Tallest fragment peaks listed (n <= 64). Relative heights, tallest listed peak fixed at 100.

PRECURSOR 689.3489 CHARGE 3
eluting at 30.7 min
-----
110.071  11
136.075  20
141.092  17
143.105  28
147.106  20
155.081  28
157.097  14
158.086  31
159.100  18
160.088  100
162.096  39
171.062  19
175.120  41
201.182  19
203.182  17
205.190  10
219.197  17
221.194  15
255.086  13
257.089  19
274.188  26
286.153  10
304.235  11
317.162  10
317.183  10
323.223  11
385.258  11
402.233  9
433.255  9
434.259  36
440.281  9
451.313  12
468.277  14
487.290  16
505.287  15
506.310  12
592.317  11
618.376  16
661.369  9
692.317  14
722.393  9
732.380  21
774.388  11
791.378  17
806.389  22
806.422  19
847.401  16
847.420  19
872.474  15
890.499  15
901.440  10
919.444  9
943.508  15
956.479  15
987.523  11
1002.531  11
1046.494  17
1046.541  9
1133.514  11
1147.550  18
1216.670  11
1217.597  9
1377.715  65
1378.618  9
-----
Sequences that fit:
1. [+304.2054]-EALQGSAWQVSSEDVR	0.99
Mods: an iTRAQ 8-plex tag on the N-terminus; Theoretical neutral mass: 2065.0383 Da; Error: -6.5 ppm; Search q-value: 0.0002; Protein: Ribosomal biogenesis protein LAS1L (Las1l, A2BE28); Residues: 672-687; Neutral mass: 2065.025 Da
Annotated peaks:
175.120	y1 +R
274.188	y2 +V
692.317	y6
791.378	y7 +V
919.444	y8 +Q
434.259	b1 +[+304.2054]-E
505.287	b2 +A
618.376	b3 +L
890.499	b6 +QGS
901.440	y8-H2O
487.290	b2-H2O
872.474	b6-H2O
943.508	b7-H2O

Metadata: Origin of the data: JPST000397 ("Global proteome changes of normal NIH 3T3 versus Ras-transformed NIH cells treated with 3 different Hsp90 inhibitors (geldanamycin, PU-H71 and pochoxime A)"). The sample was prepared from Mus musculus. Digestion protease: trypsin. The experiment used TripleTOF 5600 as its mass spectrometer.